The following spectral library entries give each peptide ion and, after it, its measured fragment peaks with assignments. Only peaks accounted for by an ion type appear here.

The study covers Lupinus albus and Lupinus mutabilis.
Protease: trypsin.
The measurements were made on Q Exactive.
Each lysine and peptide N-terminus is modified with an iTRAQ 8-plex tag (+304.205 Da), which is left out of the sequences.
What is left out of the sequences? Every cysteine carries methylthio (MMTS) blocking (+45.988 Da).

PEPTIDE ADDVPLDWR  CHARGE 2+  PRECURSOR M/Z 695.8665
159.094  0.209 = immonium W
175.120  0.205 = y1
305.212  0.186 = intact tag
326.172  0.070 = PLD internal
344.170  0.087 = y2-NH3
361.201  1.000 = y2
376.253  0.144 = b1
491.277  0.107 = b2
606.305  0.305 = b3
669.341  0.107 = y5-NH3
686.370  0.102 = y5
705.372  0.177 = b4
785.433  0.150 = y6
900.461  0.096 = y7
1030.536  0.197 = b7
Chance of being right: 99%

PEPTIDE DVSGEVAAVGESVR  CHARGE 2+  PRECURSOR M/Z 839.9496
175.122  0.318 = y1
305.212  0.234 = intact tag
361.222  0.175 = y3
420.240  1.000 = b1
547.292  0.131 = y5
717.394  0.086 = y7
788.429  0.202 = y8
792.403  0.320 = b5
830.946  0.270 = precursor-H2O^2
887.495  0.415 = y9
891.468  0.135 = b6
962.509  0.122 = b7
1033.548  0.177 = b8
1132.619  0.092 = b9
1259.662  0.624 = y13
Chance of being right: 99%